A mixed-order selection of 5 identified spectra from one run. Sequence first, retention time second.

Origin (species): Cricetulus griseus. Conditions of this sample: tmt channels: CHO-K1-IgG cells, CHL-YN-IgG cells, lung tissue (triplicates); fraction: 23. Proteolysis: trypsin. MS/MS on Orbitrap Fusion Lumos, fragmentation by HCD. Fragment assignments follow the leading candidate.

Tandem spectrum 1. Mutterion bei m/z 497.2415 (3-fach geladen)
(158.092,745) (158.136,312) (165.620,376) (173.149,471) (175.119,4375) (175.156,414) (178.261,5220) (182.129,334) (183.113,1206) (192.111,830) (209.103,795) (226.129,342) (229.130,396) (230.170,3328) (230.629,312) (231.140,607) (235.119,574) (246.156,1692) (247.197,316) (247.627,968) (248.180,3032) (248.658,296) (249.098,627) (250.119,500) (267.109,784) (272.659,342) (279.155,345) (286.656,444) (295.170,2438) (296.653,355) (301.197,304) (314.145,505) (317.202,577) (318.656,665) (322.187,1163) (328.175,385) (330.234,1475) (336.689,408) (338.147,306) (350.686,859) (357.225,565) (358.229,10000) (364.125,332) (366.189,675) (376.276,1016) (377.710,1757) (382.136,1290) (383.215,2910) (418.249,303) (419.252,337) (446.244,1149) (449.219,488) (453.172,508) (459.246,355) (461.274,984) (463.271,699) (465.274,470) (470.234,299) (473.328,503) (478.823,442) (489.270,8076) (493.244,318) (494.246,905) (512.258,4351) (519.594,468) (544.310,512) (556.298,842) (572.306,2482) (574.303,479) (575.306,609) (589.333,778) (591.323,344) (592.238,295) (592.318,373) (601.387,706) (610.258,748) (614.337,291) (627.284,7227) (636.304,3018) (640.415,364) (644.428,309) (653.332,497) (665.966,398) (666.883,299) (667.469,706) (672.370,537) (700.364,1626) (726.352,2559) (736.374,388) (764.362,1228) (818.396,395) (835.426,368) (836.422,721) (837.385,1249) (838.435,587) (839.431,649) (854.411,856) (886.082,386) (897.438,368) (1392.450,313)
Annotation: 158.092 is y1-NH3 | 175.119 is y1 | 192.111 is y3^2+ | 209.103 is internal HA | 229.130 is y2-NH3 | 230.170 is tag ion | 246.156 is y2 | 247.627 is y4-H2O^2+ | 249.098 is internal EH-H2O | 267.109 is internal EH | 314.145 is y5^2+ | 330.234 is a1 | 338.147 is internal EHA | 358.229 is b1 | 364.125 is internal DEH-H2O | 366.189 is y3-NH3 | 382.136 is internal DEH | 383.215 is y3 | 453.172 is internal DEHA | 461.274 is a2 | 489.270 is b2 | 494.246 is y4-H2O | 512.258 is y4 | 572.306 is b3-CH4SO | 610.258 is y5-NH3 | 627.284 is y5 | 636.304 is b3 | 700.364 is b4-CH4SO | 726.352 is y6 | 764.362 is b4 | 837.385 is y7-NH3 | 854.411 is y7
Hits:
1) [TMT6plex]-QMM[Oxidation]QVDEHAR, probability 99%
RT: 23.3 min

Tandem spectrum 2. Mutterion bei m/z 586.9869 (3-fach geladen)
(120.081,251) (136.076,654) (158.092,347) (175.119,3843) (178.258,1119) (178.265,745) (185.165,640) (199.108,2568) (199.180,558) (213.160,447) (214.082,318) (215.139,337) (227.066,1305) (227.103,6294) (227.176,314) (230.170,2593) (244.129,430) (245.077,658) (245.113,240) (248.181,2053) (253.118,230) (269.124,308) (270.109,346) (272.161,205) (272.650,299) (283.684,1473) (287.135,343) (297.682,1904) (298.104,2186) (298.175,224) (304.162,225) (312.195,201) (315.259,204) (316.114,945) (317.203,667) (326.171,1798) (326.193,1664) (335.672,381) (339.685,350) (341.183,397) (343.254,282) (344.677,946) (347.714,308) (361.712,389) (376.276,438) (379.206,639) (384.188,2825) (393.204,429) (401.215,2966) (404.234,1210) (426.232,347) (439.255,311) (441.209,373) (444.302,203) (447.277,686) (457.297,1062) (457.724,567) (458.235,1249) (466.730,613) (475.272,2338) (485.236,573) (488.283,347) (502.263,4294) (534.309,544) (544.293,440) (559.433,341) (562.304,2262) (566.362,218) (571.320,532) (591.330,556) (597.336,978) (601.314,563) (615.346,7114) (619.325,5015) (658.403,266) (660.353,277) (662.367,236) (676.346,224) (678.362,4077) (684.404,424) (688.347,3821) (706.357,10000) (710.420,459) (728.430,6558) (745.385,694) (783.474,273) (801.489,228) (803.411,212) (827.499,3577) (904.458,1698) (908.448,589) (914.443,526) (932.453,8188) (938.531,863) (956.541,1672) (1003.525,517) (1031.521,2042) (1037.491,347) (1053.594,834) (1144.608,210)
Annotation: 158.092 is y1-NH3 | 175.119 is y1 | 185.165 is internal VI-CO | 199.108 is internal TP | 199.180 is internal IL-CO | 213.160 is internal VI | 215.139 is internal LT | 227.103 is internal PE | 227.176 is internal IL | 230.170 is tag ion | 287.135 is y2-NH3 | 304.162 is y2 | 317.203 is b1 | 326.171 is internal PEV | 384.188 is y3-NH3 | 401.215 is y3 | 404.234 is b2 | 439.255 is internal PEVI | 447.277 is a3 | 475.272 is b3 | 485.236 is y4-NH3 | 502.263 is y4 | 534.309 is a4 | 544.293 is b4-H2O | 562.304 is b4 | 591.330 is a5 | 597.336 is y5-H2O | 601.314 is b5-H2O | 615.346 is y5 | 619.325 is b5 | 678.362 is y13^2+ | 688.347 is b6-H2O | 706.357 is b6 | 710.420 is y6-H2O | 728.430 is y6 | 803.411 is b7 | 827.499 is y7 | 904.458 is a8 | 914.443 is b8-H2O | 932.453 is b8 | 938.531 is y8-H2O | 956.541 is y8 | 1003.525 is a9 | 1031.521 is b9 | 1053.594 is y9 | 1144.608 is b10
Hits:
1) [TMT6plex]-SSASGSPEVILTPER, probability 99%
RT: 48.0 min

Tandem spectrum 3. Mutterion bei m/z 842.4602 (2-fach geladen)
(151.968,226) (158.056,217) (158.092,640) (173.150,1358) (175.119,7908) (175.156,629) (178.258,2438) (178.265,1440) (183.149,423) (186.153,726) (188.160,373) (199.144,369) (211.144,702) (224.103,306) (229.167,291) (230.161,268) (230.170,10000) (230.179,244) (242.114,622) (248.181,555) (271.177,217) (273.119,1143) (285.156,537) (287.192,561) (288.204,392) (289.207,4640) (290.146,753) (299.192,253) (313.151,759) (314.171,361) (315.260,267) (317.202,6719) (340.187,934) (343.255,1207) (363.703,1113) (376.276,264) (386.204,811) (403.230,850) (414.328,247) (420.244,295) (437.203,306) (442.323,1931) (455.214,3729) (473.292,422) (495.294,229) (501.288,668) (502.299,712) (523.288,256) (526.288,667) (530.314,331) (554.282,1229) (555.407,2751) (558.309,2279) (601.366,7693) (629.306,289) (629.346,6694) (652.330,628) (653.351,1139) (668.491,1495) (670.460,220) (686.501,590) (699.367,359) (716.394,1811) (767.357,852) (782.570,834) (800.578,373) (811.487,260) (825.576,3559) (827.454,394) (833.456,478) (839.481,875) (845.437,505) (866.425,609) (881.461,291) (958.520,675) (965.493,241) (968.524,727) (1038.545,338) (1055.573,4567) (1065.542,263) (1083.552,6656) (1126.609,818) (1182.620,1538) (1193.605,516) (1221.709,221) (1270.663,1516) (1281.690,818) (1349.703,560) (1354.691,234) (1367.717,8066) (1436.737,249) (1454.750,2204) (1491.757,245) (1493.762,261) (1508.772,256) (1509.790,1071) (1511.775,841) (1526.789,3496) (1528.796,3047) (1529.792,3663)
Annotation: 158.092 is y1-NH3 | 175.119 is y1 | 183.149 is internal PL-CO | 199.144 is internal VV | 211.144 is internal PL | 224.103 is internal PSG-H2O | 230.170 is tag ion | 242.114 is internal PSG | 273.119 is y2-NH3 | 289.207 is a1 | 290.146 is y2 | 313.151 is internal PSGA | 314.171 is internal DVV | 317.202 is b1 | 340.187 is internal PLE | 386.204 is y3-NH3 | 403.230 is y3 | 455.214 is internal PLED | 473.292 is a3 | 501.288 is b3 | 502.299 is y4 | 523.288 is internal PSGAPL | 530.314 is a4 | 554.282 is internal PLEDV | 558.309 is b4 | 601.366 is y5 | 629.346 is b5 | 653.351 is internal PLEDVV | 699.367 is y6-NH3 | 716.394 is y6 | 811.487 is a7 | 833.456 is precursor-H2O^2+ | 839.481 is b7 | 845.437 is y7 | 958.520 is y8 | 968.524 is b8 | 1038.545 is y9-NH3 | 1055.573 is y9 | 1065.542 is b9-H2O | 1083.552 is b9 | 1126.609 is y10 | 1182.620 is b10 | 1270.663 is y12 | 1281.690 is b11 | 1349.703 is y13-H2O | 1367.717 is y13 | 1509.790 is b13
Hits:
1) [TMT6plex]-SPSGAPLEDVVIDR, probability 99%
RT: 57.2 min

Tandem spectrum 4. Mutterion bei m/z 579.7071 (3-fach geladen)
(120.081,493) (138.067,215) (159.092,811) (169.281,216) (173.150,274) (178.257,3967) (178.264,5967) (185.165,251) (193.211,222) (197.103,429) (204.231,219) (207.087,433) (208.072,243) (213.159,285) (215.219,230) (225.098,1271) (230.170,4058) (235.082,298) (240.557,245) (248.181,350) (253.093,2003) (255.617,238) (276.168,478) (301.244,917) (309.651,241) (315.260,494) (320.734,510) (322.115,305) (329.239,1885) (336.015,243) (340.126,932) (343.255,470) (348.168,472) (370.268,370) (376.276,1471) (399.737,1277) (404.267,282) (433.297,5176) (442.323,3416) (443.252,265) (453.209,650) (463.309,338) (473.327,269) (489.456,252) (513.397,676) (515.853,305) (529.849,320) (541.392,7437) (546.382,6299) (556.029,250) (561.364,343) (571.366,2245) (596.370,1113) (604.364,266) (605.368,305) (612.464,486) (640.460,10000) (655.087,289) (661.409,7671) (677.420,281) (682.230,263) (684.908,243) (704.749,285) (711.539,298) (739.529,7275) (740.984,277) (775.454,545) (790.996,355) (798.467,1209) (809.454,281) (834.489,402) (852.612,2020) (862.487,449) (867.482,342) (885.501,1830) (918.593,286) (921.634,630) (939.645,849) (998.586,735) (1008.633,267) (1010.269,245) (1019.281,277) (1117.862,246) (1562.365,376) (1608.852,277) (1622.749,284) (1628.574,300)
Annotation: 185.165 is internal IV-CO | 197.103 is internal SH-CO | 207.087 is internal SH-H2O | 213.159 is internal IV | 225.098 is internal SH | 230.170 is tag ion | 253.093 is internal HD | 301.244 is a1 | 322.115 is internal SHD-H2O | 329.239 is b1 | 340.126 is internal SHD | 376.276 is y1 | 399.737 is y5^2+ | 433.297 is y2 | 442.323 is b2 | 443.252 is y6^2+ | 453.209 is internal LSHD | 513.397 is a3 | 529.849 is b8-H2O^2+ | 541.392 is b3 | 546.382 is y3 | 596.370 is b9^2+ | 612.464 is a4 | 640.460 is b4 | 661.409 is y4 | 711.539 is a5 | 739.529 is b5 | 798.467 is y5 | 852.612 is b6 | 867.482 is y6-H2O | 885.501 is y6 | 921.634 is b7-H2O | 939.645 is b7 | 998.586 is y7
Hits:
1) [TMT6plex]-VIVVVLSHDLGK[TMT6plex], probability 99%
RT: 71.6 min

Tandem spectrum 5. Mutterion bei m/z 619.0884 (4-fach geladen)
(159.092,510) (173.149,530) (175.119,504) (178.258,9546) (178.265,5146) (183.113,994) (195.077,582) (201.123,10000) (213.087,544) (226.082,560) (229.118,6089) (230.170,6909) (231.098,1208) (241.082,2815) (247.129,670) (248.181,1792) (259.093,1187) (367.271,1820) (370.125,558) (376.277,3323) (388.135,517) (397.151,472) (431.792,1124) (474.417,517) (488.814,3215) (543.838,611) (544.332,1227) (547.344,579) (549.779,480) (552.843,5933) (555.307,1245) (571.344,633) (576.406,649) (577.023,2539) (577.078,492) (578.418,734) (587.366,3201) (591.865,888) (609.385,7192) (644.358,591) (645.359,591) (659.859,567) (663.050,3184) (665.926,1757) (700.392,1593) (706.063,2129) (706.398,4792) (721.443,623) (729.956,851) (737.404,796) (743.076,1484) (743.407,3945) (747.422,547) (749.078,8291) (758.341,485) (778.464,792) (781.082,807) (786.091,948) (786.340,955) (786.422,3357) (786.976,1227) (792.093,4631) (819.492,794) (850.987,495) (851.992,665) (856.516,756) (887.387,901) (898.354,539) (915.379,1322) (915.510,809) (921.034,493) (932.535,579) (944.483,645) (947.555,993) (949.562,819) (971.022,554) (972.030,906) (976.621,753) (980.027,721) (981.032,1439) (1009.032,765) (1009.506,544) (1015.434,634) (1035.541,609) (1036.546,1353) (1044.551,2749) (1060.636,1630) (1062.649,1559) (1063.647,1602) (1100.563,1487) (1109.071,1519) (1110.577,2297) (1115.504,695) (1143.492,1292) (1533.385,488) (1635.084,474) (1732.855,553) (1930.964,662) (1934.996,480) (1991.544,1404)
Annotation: 201.123 is a2 | 229.118 is b2 | 230.170 is tag ion | 231.098 is internal EE-CO | 241.082 is internal EE-H2O | 259.093 is internal EE | 367.271 is y2^2+ | 370.125 is internal EEE-H2O | 376.277 is y1 | 388.135 is internal EEE | 431.792 is y3^2+ | 488.814 is y4^2+ | 543.838 is y5-H2O^2+ | 544.332 is y5-NH3^2+ | 552.843 is y5^2+ | 577.023 is y10^3+ | 609.385 is y6^2+ | 663.050 is y12^3+ | 665.926 is y7^2+ | 706.063 is y13^3+ | 706.398 is y13^3+ isotope | 721.443 is y8-NH3^2+ | 729.956 is y8^2+ | 749.078 is y14^3+ | 778.464 is y9-NH3^2+ | 786.976 is y9^2+ | 792.093 is y15^3+ | 856.516 is y10-NH3^2+ | 921.034 is y11-NH3^2+ | 976.621 is y4 | 1015.434 is b8 | 1115.504 is a9 | 1143.492 is b9
Hits:
1) VEEEEERNQILQNEK[TMT6plex]K[TMT6plex], probability 99%
RT: 36.9 min